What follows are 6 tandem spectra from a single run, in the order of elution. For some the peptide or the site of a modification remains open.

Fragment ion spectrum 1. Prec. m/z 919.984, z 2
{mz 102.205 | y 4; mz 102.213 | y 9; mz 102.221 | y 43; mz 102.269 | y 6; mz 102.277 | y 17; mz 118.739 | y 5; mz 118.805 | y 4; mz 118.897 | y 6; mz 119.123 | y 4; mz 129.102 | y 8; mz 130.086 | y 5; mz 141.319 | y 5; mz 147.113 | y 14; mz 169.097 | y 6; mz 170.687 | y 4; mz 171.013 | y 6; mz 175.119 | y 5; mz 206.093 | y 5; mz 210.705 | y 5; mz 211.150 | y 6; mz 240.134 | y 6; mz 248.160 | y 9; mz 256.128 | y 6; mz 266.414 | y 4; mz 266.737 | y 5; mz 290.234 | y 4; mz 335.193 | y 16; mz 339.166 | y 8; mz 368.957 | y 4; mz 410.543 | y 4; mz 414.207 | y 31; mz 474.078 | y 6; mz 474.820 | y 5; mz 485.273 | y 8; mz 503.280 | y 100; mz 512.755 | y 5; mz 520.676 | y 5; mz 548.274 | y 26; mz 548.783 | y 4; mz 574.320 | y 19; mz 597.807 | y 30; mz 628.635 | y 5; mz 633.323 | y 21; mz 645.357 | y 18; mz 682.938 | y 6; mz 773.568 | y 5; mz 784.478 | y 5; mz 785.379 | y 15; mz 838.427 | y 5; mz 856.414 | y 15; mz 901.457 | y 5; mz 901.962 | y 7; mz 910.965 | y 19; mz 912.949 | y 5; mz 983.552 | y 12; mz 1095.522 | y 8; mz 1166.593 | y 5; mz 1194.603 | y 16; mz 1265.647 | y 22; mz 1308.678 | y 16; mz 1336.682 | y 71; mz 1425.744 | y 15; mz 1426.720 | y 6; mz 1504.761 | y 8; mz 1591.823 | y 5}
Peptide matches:
- RAADLEEAPAAVAAPASTK [99%]
Peak assignments: 129.10 -> y1-H2O; 130.09 -> y1-NH3; 147.11 -> y1; 169.10 -> AP internal; 240.13 -> APA internal; 248.16 -> y2; 256.13 -> PAS internal; 335.19 -> y3; 414.21 -> b4; 485.27 -> y5-H2O; 503.28 -> y5; 512.76 -> b10^2; 548.27 -> b11^2; 574.32 -> y6; 597.81 -> b12^2; 633.32 -> b13^2; 645.36 -> y7; 785.38 -> b7; 838.43 -> b18-NH3^2; 856.41 -> b8; 910.97 -> parent-H2O^2; 983.55 -> y11; 1095.52 -> b11; 1166.59 -> y13-NH3; 1194.60 -> b12; 1265.65 -> b13; 1308.68 -> a14; 1336.68 -> b14; 1425.74 -> y15; 1504.76 -> b16; 1591.82 -> b17

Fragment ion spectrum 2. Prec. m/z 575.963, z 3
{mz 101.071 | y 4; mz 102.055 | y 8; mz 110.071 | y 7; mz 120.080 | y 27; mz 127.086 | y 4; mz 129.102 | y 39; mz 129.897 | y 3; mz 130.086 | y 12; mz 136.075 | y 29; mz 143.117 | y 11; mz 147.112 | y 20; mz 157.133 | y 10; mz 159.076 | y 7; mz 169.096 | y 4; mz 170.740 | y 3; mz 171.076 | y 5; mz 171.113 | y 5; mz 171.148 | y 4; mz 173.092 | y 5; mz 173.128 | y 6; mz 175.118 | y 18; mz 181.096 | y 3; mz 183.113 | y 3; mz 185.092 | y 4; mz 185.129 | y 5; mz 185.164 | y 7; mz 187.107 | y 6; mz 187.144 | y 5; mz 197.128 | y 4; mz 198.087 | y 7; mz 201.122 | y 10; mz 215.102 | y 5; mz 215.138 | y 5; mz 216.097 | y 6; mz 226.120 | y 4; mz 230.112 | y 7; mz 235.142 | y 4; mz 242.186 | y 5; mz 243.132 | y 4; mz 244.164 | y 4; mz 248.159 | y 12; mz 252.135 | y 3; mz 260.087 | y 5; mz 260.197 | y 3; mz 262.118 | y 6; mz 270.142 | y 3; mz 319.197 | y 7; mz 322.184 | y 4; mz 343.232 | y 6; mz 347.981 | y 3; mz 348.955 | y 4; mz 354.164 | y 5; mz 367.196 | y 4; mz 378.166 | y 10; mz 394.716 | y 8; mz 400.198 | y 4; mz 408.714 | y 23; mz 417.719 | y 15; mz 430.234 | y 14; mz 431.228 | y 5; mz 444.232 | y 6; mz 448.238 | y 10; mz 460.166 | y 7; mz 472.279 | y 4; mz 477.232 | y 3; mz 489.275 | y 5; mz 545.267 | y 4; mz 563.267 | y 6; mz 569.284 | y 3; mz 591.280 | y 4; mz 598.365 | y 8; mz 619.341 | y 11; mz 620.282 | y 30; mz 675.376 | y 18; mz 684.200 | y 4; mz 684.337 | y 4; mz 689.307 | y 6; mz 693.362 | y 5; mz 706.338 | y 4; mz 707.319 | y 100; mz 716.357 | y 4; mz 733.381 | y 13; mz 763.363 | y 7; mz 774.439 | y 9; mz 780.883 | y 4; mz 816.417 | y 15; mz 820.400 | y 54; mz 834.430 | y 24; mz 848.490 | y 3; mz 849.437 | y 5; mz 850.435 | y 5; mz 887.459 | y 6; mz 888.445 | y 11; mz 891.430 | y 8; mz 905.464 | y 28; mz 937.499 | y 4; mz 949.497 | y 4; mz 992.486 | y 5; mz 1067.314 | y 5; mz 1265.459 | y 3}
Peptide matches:
- KLTEFNTAISGDEATK selected as M+1 [99%]
Peak assignments: 102.06 -> immonium E; 120.08 -> immonium F; 129.10 -> y1-H2O; 130.09 -> y1-NH3; 147.11 -> y1; 157.13 -> AI-CO internal; 173.09 -> TA internal; 173.13 -> IS-CO internal; 183.11 -> IS-H2O internal; 185.13 -> AI internal; 187.14 -> LT-CO internal; 197.13 -> LT-H2O internal; 198.09 -> NT-H2O internal; 201.12 -> IS internal; 215.14 -> LT internal; 216.10 -> NT internal; 242.19 -> b2; 248.16 -> y2; 260.09 -> SGD internal; 262.12 -> FN internal; 319.20 -> y3; 343.23 -> b3; 354.16 -> y7^2; 367.20 -> b6^2; 378.17 -> TEF internal; 408.71 -> b7-H2O^2; 417.72 -> b7^2; 430.23 -> y4-H2O; 444.23 -> b8-H2O^2; 448.24 -> y4; 472.28 -> b4; 563.27 -> y5; 619.34 -> b5; 620.28 -> y6; 689.31 -> y7-H2O; 707.32 -> y7; 716.36 -> b6-NH3; 733.38 -> b6; 780.88 -> b15-H2O^2; 816.42 -> b7-H2O; 820.40 -> y8; 834.43 -> b7; 887.46 -> b8-H2O; 888.45 -> b8-NH3; 891.43 -> y9; 905.46 -> b8; 992.49 -> y10

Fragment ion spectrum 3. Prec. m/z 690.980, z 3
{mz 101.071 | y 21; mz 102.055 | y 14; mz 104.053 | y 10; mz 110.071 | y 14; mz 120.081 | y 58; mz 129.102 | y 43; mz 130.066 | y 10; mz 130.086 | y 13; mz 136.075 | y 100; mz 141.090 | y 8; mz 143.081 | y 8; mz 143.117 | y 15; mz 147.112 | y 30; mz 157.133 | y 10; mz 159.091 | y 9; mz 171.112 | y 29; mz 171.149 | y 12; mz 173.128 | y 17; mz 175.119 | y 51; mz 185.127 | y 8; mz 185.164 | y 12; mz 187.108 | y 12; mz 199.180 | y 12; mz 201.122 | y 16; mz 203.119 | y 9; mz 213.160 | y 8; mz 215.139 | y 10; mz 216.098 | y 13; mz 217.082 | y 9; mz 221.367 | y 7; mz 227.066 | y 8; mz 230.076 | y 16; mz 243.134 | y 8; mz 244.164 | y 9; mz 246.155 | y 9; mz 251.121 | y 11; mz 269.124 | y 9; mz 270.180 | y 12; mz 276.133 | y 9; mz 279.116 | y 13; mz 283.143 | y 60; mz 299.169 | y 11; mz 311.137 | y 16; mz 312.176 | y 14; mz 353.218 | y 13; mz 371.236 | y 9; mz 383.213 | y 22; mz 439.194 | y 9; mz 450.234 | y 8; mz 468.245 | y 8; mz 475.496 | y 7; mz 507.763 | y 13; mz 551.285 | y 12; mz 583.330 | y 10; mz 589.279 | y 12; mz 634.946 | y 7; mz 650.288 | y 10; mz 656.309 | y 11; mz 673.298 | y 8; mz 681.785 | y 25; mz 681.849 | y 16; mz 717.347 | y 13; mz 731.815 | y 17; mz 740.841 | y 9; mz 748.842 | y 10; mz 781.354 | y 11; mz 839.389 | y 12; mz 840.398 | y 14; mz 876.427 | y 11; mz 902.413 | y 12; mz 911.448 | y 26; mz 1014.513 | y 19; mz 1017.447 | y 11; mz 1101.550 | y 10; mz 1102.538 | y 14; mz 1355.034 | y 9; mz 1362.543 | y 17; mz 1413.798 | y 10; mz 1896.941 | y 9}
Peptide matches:
- YFQAVVSEEDGM(+15.99)DSIAHR selected as M+1 [99%]
Peak assignments: 101.07 -> immonium Q; 102.06 -> immonium E; 104.05 -> immonium M; 110.07 -> immonium H; 120.08 -> immonium F; 136.08 -> immonium Y; 175.12 -> y1; 270.18 -> AVV internal; 283.14 -> a2; 299.17 -> QAV internal; 311.14 -> b2; 312.18 -> y2; 383.21 -> y3; 439.19 -> b3; 583.33 -> y5; 681.79 -> y12^2; 902.41 -> y8; 1017.45 -> y9; 1362.54 -> y12

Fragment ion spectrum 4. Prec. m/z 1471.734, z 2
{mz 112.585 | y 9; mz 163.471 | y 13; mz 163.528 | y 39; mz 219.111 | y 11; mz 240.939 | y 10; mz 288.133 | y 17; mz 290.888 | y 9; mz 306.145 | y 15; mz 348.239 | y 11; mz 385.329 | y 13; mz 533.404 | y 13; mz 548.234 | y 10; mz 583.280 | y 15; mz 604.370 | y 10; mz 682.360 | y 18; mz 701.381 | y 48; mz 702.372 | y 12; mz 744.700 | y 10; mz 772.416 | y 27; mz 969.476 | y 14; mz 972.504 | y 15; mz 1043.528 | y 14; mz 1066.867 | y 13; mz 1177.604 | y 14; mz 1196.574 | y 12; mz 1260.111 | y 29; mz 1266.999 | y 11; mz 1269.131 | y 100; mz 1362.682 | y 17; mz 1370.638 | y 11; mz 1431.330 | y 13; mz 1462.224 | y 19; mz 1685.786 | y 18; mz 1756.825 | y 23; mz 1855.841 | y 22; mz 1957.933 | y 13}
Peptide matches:
- FASVPSGGGGGIVVASGGGGGGAAAAAEAPKAEEK selected as M+1 [90%]
Peak assignments: 219.11 -> b2; 288.13 -> b3-H2O; 306.15 -> b3; 701.38 -> y6; 772.42 -> y7; 969.48 -> b12-H2O; 972.50 -> y9; 1043.53 -> y10; 1260.11 -> b32-H2O^2; 1269.13 -> b32^2; 1462.22 -> parent-H2O^2; 1685.79 -> y20; 1756.83 -> y21

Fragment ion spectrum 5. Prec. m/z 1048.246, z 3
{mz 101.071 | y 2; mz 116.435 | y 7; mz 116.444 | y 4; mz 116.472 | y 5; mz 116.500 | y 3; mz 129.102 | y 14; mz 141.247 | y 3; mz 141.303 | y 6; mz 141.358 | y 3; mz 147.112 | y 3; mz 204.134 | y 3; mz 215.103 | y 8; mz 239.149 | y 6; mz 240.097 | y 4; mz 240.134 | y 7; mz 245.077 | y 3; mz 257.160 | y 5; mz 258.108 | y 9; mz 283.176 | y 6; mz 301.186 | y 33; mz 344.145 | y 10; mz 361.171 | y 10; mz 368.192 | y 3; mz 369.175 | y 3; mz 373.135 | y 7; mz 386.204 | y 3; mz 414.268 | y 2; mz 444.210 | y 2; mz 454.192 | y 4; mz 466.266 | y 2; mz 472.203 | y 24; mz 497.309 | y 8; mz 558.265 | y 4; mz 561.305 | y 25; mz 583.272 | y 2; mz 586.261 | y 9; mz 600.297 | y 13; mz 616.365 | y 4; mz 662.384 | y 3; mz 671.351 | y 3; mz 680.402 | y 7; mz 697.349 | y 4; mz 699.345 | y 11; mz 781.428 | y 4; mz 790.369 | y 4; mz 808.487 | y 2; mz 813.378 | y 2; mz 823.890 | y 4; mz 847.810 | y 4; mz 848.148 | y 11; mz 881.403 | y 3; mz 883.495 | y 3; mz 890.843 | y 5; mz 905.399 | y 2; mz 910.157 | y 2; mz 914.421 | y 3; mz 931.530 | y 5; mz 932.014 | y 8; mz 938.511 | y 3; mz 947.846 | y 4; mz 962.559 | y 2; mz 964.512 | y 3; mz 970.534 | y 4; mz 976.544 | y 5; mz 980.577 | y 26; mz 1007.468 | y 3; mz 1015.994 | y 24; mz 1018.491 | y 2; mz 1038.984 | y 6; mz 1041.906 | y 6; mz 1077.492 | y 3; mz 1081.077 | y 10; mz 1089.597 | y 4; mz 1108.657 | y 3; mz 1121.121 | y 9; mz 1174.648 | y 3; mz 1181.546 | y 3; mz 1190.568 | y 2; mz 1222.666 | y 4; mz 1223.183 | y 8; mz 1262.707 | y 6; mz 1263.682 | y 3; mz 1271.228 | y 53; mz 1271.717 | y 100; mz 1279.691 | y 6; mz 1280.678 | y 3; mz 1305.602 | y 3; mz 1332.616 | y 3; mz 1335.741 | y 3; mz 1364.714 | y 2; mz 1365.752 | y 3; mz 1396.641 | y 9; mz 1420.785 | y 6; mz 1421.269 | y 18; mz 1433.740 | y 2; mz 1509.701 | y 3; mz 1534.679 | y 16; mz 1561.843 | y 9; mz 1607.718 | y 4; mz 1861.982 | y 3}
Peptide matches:
- VDEQKPPGITTLPGKVDEQ(+0.98)KPPGITTLPGK selected as M+1 [80%]
- VDEQKPPGITTLPGKVDEQKPPGITTLPGK selected as M+2 [5%]
Peak assignments for the leading candidate: 101.07 -> immonium Q; 129.10 -> y1-H2O; 147.11 -> y1; 204.13 -> y2; 215.10 -> b2; 240.10 -> EQ-H2O internal; 245.08 -> DE internal; 257.16 -> QK internal; 258.11 -> EQ internal; 283.18 -> y3-H2O; 301.19 -> y3; 344.15 -> b3; 368.19 -> EQK-H2O internal; 373.14 -> DEQ internal; 386.20 -> EQK internal; 414.27 -> y4; 444.21 -> a4; 454.19 -> b4-H2O; 466.27 -> PPGIT internal; 472.20 -> b4; 497.31 -> y5-H2O; 583.27 -> b5-NH3; 600.30 -> b5; 616.37 -> y6; 697.35 -> b6; 781.43 -> b15^2; 883.50 -> y17^2; 932.01 -> y18^2; 962.56 -> y10-H2O; 964.51 -> b9; 976.54 -> y28^3; 980.58 -> y10; 1041.91 -> parent-H2O^3; 1081.08 -> y21-NH3^2; 1089.60 -> y21^2; 1108.66 -> y11; 1174.65 -> y23^2; 1223.18 -> y24^2; 1262.71 -> y25-H2O^2; 1263.68 -> b24^2; 1271.72 -> y25^2; 1279.69 -> b12; 1335.74 -> y26^2; 1364.71 -> b26^2; 1421.27 -> b27^2; 1433.74 -> b14; 1561.84 -> b15

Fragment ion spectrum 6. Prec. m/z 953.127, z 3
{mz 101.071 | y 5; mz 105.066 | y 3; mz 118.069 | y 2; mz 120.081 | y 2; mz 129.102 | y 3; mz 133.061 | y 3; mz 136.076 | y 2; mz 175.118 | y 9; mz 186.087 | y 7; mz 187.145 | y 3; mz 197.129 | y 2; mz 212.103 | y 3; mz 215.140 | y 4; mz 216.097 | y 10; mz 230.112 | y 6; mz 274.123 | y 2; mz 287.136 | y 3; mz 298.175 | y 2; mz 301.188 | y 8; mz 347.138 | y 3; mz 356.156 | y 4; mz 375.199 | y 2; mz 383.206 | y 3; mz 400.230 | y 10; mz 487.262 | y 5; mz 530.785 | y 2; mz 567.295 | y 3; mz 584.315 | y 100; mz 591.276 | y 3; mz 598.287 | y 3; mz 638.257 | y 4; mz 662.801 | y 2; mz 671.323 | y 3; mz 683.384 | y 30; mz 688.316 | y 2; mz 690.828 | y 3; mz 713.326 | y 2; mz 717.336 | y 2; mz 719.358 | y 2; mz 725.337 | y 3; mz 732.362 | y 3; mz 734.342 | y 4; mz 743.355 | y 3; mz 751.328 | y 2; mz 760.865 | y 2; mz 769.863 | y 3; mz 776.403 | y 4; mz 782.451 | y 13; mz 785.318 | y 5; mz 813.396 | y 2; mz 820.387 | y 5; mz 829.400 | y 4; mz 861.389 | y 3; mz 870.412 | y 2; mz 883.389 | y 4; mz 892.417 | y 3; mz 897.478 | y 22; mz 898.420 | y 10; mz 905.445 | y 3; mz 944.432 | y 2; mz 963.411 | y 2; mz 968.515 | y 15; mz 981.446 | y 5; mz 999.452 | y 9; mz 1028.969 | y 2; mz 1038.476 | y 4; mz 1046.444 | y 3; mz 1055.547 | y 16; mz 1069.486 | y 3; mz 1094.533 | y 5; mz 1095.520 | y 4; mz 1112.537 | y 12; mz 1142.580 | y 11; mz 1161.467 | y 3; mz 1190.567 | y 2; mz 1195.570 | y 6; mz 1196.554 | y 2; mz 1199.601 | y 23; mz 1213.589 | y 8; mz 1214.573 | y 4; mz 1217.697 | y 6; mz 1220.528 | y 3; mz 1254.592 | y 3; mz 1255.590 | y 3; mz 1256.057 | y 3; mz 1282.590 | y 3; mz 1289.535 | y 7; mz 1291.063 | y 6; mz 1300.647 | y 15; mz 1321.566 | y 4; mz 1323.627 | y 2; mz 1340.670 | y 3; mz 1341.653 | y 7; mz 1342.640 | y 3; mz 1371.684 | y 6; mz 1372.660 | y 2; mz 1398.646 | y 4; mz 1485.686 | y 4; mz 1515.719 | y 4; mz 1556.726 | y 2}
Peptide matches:
- GQADEHFLTLTQGSATGSSADVVPSPQR selected as M+1 [99%]
Peak assignments: 101.07 -> immonium Q; 120.08 -> immonium F; 175.12 -> y1; 186.09 -> b2; 187.15 -> LT-CO internal; 197.13 -> VP internal; 212.10 -> TQ-H2O internal; 215.14 -> LT internal; 216.10 -> GSA internal; 230.11 -> TQ internal; 287.14 -> TQG internal; 383.21 -> y3-NH3; 400.23 -> y3; 487.26 -> y4; 584.32 -> y5; 598.29 -> b11-H2O^2; 638.26 -> b6; 671.32 -> b12^2; 683.38 -> y6; 690.83 -> b13-H2O^2; 734.34 -> b14-H2O^2; 743.36 -> b14^2; 769.86 -> b15-H2O^2; 782.45 -> y7; 785.32 -> b7; 813.40 -> y17-H2O^2; 820.39 -> b16-H2O^2; 829.40 -> b16^2; 892.42 -> b18-H2O^2; 897.48 -> y8; 968.52 -> y9; 981.45 -> b9-H2O; 999.45 -> b9; 1028.97 -> b21-H2O^2; 1055.55 -> y10; 1094.53 -> b10-H2O; 1112.54 -> b10; 1142.58 -> y11; 1195.57 -> b11-H2O; 1196.55 -> b11-NH3; 1199.60 -> y12; 1213.59 -> b11; 1300.65 -> y13; 1323.63 -> b12-H2O; 1341.65 -> b12; 1371.68 -> y14; 1485.69 -> b14; 1556.73 -> b15

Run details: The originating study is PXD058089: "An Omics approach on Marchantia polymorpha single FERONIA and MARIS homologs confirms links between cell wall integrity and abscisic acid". Sample source (organism): Marchantia polymorpha. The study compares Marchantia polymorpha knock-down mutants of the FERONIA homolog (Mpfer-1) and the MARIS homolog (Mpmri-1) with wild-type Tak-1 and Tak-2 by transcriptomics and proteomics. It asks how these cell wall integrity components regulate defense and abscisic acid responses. Recorded for this sample: run type: fraction series; material: thallus with rhizoids; pooled conditions: Tak-1, Tak-2, Mpfer-1, Mpmri-1; extract: strong cation exchange fractionation; fraction: SCX fraction 7. Protease: trypsin. Setup: Q Exactive Plus, HCD.